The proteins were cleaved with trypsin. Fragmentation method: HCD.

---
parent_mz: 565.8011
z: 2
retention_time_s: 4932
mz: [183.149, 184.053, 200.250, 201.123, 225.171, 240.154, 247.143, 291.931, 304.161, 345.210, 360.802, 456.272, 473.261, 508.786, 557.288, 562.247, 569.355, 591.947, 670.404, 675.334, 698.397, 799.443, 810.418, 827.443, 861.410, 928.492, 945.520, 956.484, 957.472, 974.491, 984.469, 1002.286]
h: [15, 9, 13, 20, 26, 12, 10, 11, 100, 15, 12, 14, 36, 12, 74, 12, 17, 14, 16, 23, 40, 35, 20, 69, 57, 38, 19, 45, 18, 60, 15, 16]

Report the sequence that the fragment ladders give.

Precursor m/z 565.8011, charge 2+, neutral mass 1129.588 Da.

y series, C-terminal residue first, counted from water plus a proton (19.018):
y2 304.161: +285.143 = a gap that could be E + R, or V + W
y4 562.247: +258.086 = a mass that would fit E + E
y5 675.334: +113.087 = L/I
y6 861.410: +186.076 = W
y7 974.491: +113.081 = L/I
Delta (MH+ - last y): 156.10 = R

For the b series, read from the N-terminus and start from a proton (1.007):
b? 456.272: +455.265 = unidentified residues
b? 569.355: +113.083 = L/I
b? 698.397: +129.042 = E
b? 827.443: +129.046 = E
b? 956.484: +129.041 = E
Going from the last b ion to the whole peptide (MH+ minus water): 156.10 = R

The matching peptide is RIWIEEER; 1129.588 Da is its calculated mass. The steps do not tell L from I, so the letters chosen there are not shown by the ladders.

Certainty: very high
Ion assignments: 304.161: y2; 456.272: b3; 557.288: prec-17^2; 562.247: y4; 569.355: b4; 670.404: a5; 675.334: y5; 698.397: b5; 799.443: a6; 810.418: b6-17; 827.443: b6; 861.410: y6; 928.492: a7; 956.484: b7; 957.472: y7-17; 974.491: y7